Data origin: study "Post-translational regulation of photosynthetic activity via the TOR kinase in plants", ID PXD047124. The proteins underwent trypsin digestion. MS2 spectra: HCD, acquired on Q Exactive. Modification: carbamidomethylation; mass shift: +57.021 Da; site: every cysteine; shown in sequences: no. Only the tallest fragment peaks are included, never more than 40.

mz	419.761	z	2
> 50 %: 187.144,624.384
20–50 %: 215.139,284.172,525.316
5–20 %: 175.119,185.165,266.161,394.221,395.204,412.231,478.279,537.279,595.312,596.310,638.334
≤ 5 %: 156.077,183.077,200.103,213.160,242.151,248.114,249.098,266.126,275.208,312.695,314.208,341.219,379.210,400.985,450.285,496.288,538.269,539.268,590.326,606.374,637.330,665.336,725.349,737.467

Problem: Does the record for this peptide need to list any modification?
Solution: None.

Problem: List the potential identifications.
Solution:
1. TLVIQHK [high, 99%]

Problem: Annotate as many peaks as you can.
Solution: 185.165 is int. LV-CO | 187.144 is a(2)+ | 213.160 is int. LV | 215.139 is b(2)+ | 242.151 is int. IQ | 266.126 is int. QH | 266.161 is y(2)-H2O+ | 284.172 is y(2)+ | 312.695 is y(5)++ | 314.208 is b(3)+ | 341.219 is int. VIQ | 379.210 is int. IQH | 394.221 is y(3)-H2O+ | 395.204 is y(3)-NH3+ | 412.231 is y(3)+ | 478.279 is int. VIQH | 525.316 is y(4)+ | 624.384 is y(5)+ | 737.467 is y(6)+

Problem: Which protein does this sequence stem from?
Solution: Ras-related protein Rab11C (RAB11C, Q40520, Nicotiana tabacum), residues 56 to 62; it is shared, with other genes numbering 4.

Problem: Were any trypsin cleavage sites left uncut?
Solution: No missed cleavages.

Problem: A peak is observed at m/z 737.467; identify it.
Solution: m/z 737.467 is identified as y(6)+, representing the last 6 residues (LVIQHK), charge 1+.